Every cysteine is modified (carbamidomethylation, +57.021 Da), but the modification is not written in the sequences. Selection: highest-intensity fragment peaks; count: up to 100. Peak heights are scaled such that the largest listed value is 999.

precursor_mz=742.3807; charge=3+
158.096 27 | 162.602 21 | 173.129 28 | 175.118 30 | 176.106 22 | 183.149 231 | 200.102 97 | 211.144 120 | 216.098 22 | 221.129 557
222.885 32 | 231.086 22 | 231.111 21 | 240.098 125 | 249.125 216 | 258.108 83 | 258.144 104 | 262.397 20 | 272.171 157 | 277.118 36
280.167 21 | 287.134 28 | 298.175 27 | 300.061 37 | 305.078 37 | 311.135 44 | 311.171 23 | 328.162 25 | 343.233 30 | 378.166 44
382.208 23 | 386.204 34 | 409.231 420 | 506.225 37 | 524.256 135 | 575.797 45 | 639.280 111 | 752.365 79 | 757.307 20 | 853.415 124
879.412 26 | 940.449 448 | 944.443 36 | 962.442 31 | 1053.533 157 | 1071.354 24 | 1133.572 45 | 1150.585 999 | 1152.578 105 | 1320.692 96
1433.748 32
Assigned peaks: 175.118 (y1), 183.149 (int(IP-CO)), 200.102 (int(QA)), 211.144 (int(IP)), 216.098 (int(QS)), 221.129 (a2), 231.111 (b2-H2O), 240.098 (int(EQ-H2O)), 249.125 (b2), 258.108 (int(EQ)), 258.144 (int(SLG)), 272.171 (y2), 277.118 (int(FE)), 280.167 (int(PLS-H2O)), 287.134 (int(AQS)), 298.175 (int(PLS)), 328.162 (int(QAQ)), 378.166 (b3), 386.204 (int(QSLG)), 409.231 (y3), 506.225 (b4), 524.256 (y4), 575.797 (y10(2+)), 639.280 (y5), 752.365 (y6), 853.415 (y7), 940.449 (y8), 944.443 (b9-H2O), 1053.533 (y9), 1150.585 (y10), 1320.692 (y12)
Best hit: TFEQAQSLGIPLSTLDDHPR
Conf.: 99%
Mods: none
Calculated mass: 2224.1124 Da
Matched intensity: 88%
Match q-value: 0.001
Neutral mass: 2224.120 Da
Residues whose order the peaks leave open: T1-F2, A5-L8, G9-I10

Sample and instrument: Recorded for this sample: organism: Cyperus esculentus var. sativus. The peptides result from digestion with trypsin. Spectra were acquired by HCD fragmentation; the instrument was Q Exactive HF.